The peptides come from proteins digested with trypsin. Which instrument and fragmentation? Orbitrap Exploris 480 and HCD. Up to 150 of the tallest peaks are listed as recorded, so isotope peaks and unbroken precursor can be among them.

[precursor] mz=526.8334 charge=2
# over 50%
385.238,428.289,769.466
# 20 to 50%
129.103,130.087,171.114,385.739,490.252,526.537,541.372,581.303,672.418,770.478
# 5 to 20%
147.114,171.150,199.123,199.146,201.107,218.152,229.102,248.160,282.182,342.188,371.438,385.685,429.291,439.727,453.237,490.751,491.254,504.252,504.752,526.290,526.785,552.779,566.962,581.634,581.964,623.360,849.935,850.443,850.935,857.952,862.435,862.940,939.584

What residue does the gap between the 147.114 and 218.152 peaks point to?
For a gap of 71.038, the match is alanine (A), with residue mass 71.037.

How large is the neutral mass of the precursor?
The calculation (m/z − 1.00728) × 2 returns 1051.652 Da.

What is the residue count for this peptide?
Length: 10 residues.

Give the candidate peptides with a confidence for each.
LGLPMIPLAK - almost certain

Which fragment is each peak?
y1 147.11
y2 218.15
y4 428.29
y5 541.37
y6 672.42
y7 769.47
y7++ 385.24
y9 939.58
b2 171.11
y1-H2O 129.10
y1-NH3 130.09
int(PM-CO) 201.11
int(PM) 229.10
int(PLA) 282.18
int(LPM) 342.19
int(PMIPLA) 623.36
y7++ 13C 385.74
y4 13C 429.29

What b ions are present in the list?
b2.

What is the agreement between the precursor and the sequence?
We calculate m/z 526.8305, so the error is +5.6 ppm.

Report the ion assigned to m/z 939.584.
What appears at m/z 939.584 is y9, namely the last 9 residues (GLPMIPLAK), charge 1+.

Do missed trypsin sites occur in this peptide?
No missed cleavages.